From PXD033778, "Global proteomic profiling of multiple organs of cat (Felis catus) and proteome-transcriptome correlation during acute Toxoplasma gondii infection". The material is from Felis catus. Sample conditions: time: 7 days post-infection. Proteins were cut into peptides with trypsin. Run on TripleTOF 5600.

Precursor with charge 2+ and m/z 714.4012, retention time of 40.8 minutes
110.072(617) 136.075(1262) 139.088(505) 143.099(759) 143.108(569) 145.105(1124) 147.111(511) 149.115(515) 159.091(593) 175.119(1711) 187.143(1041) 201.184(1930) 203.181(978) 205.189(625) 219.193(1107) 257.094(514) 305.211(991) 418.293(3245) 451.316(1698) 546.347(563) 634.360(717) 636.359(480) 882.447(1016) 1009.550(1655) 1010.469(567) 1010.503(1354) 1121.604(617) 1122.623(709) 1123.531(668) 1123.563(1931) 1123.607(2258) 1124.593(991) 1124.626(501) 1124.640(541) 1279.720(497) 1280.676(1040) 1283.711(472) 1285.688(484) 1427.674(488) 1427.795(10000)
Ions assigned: 175.119 y1; 882.447 y7; 1010.503 y8; 418.293 b1; 546.347 b2; 1427.795 prec; 136.075 imm Y; 159.091 imm W; 305.211 intact tag
Putative peptide: [iTRAQ8plex]-LQSWLYASR
Confidence: fairly high
Other candidates: nothing close
Molecular formula: C59[13C]7H102N17[15N]O17; Monoisotopic mass: 1426.7876 Da; Precursor error: +0.2 ppm; Intensity explained: 43%; Bond coverage: 3 of 8; Source protein: NADH dehydrogenase [ubiquinone] 1 alpha subcomplex subunit 10, mitochondrial (NDUFA10, A0ABI7X5N5); Residues: 131-139; Order not fixed by the main ion series: S3-S8